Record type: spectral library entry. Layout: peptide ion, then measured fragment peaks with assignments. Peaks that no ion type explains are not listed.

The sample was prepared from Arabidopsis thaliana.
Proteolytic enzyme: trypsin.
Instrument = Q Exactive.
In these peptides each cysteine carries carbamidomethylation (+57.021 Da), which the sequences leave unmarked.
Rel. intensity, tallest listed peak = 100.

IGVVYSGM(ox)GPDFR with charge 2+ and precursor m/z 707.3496
- [120.082,100] "imm(F)"
- [136.077,41] "imm(Y)"
- [171.114,43] "b2+"
- [175.120,69] "y1+"
- [256.166,23] "int GVV"
- [270.182,94] "b3+"
- [322.189,100] "y2+"
- [591.293,21] "y5+"
- [731.353,29] "y7-CH4SO+"
- [795.350,34] "y7+"
- [818.386,65] "y8-CH4SO+"
- [882.382,75] "y8+"
- [981.447,98] "y9-CH4SO+"
- [1045.445,85] "y9+"
- [1080.513,31] "y10-CH4SO+"
- [1144.516,24] "y10+"
Confidence: 99%